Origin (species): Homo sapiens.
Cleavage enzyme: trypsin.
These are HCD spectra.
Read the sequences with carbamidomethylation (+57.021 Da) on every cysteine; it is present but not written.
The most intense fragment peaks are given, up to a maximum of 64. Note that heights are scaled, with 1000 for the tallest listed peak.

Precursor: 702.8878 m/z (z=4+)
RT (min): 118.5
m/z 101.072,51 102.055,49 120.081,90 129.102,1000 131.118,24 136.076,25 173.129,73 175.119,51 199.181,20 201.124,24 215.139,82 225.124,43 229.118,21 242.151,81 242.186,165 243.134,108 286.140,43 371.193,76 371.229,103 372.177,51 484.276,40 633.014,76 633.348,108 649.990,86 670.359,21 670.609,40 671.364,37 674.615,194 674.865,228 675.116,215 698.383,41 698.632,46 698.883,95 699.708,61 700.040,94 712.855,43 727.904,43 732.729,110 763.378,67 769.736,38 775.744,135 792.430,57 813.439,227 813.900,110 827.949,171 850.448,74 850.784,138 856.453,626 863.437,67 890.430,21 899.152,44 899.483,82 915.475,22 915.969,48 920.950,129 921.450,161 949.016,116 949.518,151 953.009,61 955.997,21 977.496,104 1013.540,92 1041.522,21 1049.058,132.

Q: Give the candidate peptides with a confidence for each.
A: LKELEVAEGGKAELERLQAEAQQLR (99%)

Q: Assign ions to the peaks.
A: 101.072 [imm. Q], 102.055 [imm. E], 175.119 [y(1)+], 242.186 [b(2)+], 371.229 [b(3)+], 372.177 [internal ELE], 633.014 [y(17)+++], 633.348 [y(17)+++ M+1], 671.364 [y(11)++], 674.615 [y(24)++++], 674.865 [y(24)++++ M+1], 675.116 [y(24)++++ M+2], 698.383 [p-H2O++++], 698.632 [p-NH3++++], 698.883 [p-NH3++++ M+1], 699.708 [y(19)+++], 700.040 [y(19)+++ M+1], 727.904 [y(12)++], 732.729 [y(20)+++], 775.744 [y(21)+++], 792.430 [y(13)++], 813.439 [y(22)+++], 827.949 [y(14)++], 856.453 [y(23)+++], 899.152 [y(24)+++], 899.483 [y(24)+++ M+1], 949.016 [y(17)++], 949.518 [y(17)++ M+1], 1013.540 [y(18)++], 1049.058 [y(19)++]